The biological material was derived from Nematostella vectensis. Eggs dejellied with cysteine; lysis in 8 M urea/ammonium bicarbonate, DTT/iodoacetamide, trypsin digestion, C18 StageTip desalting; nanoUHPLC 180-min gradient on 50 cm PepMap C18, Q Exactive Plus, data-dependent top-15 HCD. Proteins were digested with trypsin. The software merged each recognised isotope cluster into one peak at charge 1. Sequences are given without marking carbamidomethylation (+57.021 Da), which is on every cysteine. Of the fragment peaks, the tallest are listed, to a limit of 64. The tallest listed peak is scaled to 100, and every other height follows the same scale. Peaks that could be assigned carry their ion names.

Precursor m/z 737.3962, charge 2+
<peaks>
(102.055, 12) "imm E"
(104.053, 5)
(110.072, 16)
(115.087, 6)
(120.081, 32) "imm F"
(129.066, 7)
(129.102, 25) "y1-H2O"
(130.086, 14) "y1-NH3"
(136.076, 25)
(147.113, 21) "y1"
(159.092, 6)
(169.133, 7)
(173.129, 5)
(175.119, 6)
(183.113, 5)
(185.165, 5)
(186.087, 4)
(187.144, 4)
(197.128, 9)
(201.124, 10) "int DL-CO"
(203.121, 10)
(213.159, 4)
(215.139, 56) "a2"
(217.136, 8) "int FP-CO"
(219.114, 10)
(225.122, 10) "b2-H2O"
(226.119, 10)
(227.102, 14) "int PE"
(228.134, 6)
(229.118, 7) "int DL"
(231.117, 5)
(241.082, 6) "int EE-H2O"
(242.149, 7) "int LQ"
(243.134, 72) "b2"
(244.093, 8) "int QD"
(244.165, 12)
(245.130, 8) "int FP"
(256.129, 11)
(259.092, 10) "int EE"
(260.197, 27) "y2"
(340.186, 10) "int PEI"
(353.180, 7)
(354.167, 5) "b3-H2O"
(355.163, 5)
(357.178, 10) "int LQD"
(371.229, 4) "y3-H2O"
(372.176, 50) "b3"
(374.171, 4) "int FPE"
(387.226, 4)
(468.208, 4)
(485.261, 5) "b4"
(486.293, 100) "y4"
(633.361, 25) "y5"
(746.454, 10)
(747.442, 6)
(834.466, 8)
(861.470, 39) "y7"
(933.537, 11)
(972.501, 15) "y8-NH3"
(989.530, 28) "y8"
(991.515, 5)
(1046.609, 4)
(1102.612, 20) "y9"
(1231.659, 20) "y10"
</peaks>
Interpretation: LEELQDLFPEIK
Certainty: firm
Calculated mass: 1472.7763 Da
Precursor mass error: +1.1 ppm
Cleavages seen: 8 of 11
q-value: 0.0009
Protein: Nuclear autoantigenic sperm protein (NEMVEDRAFT_v1g245662, A7SJG6)
Protein positions: 341-352
Organism: Nematostella vectensis
Neutral mass: 1472.778 Da
Cleavage: one end was not made by the enzyme